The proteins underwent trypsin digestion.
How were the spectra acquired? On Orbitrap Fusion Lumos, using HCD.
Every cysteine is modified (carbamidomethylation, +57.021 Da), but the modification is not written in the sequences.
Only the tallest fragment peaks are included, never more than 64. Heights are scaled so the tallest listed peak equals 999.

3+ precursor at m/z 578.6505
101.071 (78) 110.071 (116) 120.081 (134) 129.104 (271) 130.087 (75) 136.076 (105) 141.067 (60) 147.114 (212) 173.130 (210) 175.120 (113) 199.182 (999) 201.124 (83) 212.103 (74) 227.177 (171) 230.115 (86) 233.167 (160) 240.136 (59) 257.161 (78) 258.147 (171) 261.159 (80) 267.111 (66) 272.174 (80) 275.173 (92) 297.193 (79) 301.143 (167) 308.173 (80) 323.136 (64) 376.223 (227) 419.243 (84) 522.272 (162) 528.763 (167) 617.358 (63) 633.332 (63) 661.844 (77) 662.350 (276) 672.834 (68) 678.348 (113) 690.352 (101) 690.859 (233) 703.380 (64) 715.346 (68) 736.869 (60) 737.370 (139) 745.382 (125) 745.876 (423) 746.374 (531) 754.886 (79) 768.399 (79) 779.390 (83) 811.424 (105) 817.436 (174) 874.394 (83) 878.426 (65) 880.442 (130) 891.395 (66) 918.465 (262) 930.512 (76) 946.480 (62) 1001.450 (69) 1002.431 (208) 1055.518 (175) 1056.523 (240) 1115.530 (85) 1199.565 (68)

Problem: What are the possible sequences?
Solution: LIQGPGIHGEDQITQK [0.99]

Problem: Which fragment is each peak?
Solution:
immonium Q 101.071
immonium H 110.071
y1-18 129.104
y1-17 130.087
y1 147.114
a2 199.182
int GPG 212.103
b2 227.177
y2-18 257.161
y2-17 258.147
y2 275.173
int GIH 308.173
y3 376.223
y12^2 661.844
y13^2 690.352
y14-18^2 745.382
y14-17^2 745.876
y14-17^2 iso1 746.374
y8 918.465
y9 1055.518